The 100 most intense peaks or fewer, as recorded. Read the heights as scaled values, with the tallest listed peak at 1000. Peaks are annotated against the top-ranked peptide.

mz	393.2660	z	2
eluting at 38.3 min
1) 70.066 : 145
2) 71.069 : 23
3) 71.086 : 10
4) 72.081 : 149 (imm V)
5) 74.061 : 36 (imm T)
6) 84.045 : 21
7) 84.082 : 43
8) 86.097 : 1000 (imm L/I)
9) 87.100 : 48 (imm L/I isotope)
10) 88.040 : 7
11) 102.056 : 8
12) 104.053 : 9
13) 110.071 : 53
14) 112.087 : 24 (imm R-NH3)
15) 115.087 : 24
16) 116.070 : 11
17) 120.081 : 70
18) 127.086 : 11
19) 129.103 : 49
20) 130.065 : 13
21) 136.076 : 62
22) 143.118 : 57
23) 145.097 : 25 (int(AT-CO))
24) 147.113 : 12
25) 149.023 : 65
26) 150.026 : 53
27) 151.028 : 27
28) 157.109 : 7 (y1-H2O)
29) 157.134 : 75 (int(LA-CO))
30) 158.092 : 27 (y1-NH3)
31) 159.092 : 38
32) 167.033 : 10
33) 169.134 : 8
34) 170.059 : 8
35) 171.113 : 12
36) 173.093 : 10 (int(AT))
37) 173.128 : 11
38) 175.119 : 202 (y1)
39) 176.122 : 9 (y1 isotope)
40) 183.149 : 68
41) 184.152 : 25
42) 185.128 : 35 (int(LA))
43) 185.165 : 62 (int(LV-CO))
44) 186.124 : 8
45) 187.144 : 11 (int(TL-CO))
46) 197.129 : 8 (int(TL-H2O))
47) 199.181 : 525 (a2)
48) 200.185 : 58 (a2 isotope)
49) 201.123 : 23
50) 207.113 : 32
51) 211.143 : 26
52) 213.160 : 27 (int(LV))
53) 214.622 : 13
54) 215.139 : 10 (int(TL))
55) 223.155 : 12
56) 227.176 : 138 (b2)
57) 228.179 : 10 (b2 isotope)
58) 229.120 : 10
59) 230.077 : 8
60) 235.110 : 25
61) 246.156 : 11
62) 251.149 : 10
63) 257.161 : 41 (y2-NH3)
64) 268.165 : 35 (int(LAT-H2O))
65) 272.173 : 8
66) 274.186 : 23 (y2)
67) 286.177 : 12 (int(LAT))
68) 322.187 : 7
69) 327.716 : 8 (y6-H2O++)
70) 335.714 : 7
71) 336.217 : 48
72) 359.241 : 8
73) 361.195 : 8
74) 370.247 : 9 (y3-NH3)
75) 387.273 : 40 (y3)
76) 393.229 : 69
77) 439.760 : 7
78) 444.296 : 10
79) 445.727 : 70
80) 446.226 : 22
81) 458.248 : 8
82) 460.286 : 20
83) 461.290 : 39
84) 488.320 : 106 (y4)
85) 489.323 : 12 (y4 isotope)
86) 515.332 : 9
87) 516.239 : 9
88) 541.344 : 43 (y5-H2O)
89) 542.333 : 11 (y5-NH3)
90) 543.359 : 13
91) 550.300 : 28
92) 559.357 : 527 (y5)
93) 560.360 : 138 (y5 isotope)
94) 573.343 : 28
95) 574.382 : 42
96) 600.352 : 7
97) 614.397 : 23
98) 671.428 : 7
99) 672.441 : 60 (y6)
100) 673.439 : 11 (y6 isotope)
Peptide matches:
  LLATLVR, 0.99
PTMs: none | Chemical formula: C36H68N10O9 | Precursor error: +0.5 ppm | Intensity explained: 69% | Bond coverage: 6 of 6 | Source protein: Response regulator in two-component regulatory system with KdpD, regulation of potassium translocation (OmpR family) (kdpE, Q0RF19) | Protein positions: 193-199 | Protein's organism: Frankia alni | Precursor neutral mass: 784.517 Da | Order not shown by the fragments: none

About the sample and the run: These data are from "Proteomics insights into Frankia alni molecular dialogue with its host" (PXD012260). The sample comes from Frankia alni ACN14a. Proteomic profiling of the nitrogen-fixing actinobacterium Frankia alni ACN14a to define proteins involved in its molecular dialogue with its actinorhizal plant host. Sample conditions: strain: ACN14a. The proteins underwent trypsin digestion. Source instrument: Q Exactive.